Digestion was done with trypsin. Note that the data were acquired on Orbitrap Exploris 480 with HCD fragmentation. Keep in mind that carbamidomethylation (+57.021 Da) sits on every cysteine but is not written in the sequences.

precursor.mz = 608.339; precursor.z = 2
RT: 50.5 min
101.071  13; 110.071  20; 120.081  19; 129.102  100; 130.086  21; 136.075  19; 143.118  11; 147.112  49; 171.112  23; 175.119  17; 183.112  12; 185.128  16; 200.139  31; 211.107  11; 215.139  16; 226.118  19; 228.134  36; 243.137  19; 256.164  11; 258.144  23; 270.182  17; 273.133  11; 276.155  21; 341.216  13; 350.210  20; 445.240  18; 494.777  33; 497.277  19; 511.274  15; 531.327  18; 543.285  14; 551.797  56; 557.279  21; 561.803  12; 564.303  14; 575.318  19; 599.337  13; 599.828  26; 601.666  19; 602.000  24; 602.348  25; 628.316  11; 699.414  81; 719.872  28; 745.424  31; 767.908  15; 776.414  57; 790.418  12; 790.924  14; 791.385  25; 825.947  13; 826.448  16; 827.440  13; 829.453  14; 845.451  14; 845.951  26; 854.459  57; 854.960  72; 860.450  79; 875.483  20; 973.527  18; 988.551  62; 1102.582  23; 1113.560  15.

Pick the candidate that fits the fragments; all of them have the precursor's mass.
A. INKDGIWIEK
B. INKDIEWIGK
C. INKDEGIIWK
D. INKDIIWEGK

Answer: A (INKDGIWIEK).

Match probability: 99%
Assignments: 129.102: y1-H2O+, 130.086: y1-NH3+, 147.112: y1+, 200.139: a2+, 211.107: b2-NH3+, 228.134: b2+, 258.144: y2-H2O+, 276.155: y2+, 494.777: y8++, 543.285: y9-NH3++, 551.797: y9++, 575.318: y4+, 599.337: p-H2O++, 599.828: p-NH3++, 745.424: y6+, 827.440: b7+, 860.450: y7+, 988.551: y8+, 1102.582: y9+